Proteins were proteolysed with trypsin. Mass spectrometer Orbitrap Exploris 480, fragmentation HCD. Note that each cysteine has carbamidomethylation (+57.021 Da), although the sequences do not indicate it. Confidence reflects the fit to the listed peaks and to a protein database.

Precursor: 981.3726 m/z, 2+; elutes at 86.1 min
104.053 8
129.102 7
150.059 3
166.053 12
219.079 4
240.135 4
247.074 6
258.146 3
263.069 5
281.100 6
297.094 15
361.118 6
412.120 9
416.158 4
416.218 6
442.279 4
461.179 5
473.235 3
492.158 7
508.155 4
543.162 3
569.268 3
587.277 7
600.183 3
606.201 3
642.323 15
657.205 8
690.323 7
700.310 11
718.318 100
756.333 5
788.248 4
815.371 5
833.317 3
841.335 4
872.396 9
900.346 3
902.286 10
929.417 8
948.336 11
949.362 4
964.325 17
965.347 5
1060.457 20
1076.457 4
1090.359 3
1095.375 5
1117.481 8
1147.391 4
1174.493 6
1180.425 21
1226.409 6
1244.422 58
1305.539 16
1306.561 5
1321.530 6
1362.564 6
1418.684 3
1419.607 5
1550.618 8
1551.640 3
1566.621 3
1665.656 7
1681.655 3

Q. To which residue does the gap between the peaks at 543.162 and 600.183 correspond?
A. gap=57.021; residue=glycine (G); residue mass=57.021

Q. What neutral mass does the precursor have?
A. 1960.731 Da; that is (m/z − 1.00728) times 2.

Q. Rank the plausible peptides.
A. KESAGGGMPGGMGGMGGMDMM[Oxidation] 0.95

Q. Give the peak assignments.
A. y1 +M[Oxidation] (166.053) | y2 +M (297.094) | y3 +D (412.120) | y4 +M (543.162) | y5 +G (600.183) | y6 +G (657.205) | y7 +M (788.248) | y9 +GG (902.286) | y11 +GM (1090.359) | y12 +G (1147.391) | y13 +P (1244.422) | b2 +KE (258.146) | b4 +SA (416.218) | b5 +G (473.235) | b7 +GG (587.277) | b8 +M (718.318) | b9 +P (815.371) | b10 +G (872.396) | b11 +G (929.417) | b12 +M (1060.457) | b13 +G (1117.481) | b14 +G (1174.493) | b15 +M (1305.539) | b16 +G (1362.564) | b18 +GM (1550.618) | b19 +D (1665.656) | b19++ (833.317) | y13-CH4SO (1180.425) | y13-H2O (1226.409) | b2-H2O (240.135) | b7-H2O (569.268) | b8-H2O (700.310) | a8 (690.323) | internal MD-CO (219.079) | internal MD (247.074) | internal GGMD (361.118) | imm M (104.053)

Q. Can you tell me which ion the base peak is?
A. That peak, m/z 718.318, is b8: the first 8 residues (KESAGGGM), charge 1+.

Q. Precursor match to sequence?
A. From the calculated m/z, 981.3713, an error of +1.4 ppm follows.

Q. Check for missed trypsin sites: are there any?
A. Missed sites: 1, after K1.